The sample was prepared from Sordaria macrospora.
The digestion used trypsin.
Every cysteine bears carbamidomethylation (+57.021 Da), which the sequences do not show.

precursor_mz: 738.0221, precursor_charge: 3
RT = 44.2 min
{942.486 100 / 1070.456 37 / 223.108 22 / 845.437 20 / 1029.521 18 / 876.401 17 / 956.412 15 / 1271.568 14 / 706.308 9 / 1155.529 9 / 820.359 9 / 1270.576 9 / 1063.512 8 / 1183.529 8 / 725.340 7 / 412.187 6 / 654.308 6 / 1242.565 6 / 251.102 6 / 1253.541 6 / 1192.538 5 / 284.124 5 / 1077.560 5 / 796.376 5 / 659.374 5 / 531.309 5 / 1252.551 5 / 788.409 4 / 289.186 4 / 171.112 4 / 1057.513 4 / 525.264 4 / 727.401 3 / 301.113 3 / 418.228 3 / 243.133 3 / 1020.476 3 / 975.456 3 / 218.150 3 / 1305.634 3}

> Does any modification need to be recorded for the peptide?
Nope.

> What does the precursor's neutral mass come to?
In daltons, 2211.044, from (m/z − 1.00728) × 3.

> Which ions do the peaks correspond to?
218.15	y(2) +AK
289.19	y(3) +A
418.23	y(4) +E
531.31	y(5) +L
659.37	y(6) +Q
788.41	y(7) +E
845.44	y(8) +G
942.49	y(9) +P
1029.52	y(10) +S
251.10	b(2) +SY
956.41	b(8)
1070.46	b(9) +N
1183.53	b(10) +L
1270.58	b(11) +S
412.19	b(7)-H2O 2+
1252.55	b(11)-H2O
1253.54	b(11)-NH3
223.11	a(2)
1242.57	a(11)
243.13	int LE
284.12	int PGE
525.26	int PGEQL
654.31	int PGEQLE

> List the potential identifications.
1) SYTGREFDNLSPGEQLEAAK: very strong

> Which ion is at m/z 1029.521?
Peak at m/z 1029.521, assigned y(10): the last 10 residues (SPGEQLEAAK), charge 1+.

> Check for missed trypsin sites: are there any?
Total missed: 1 (after R5).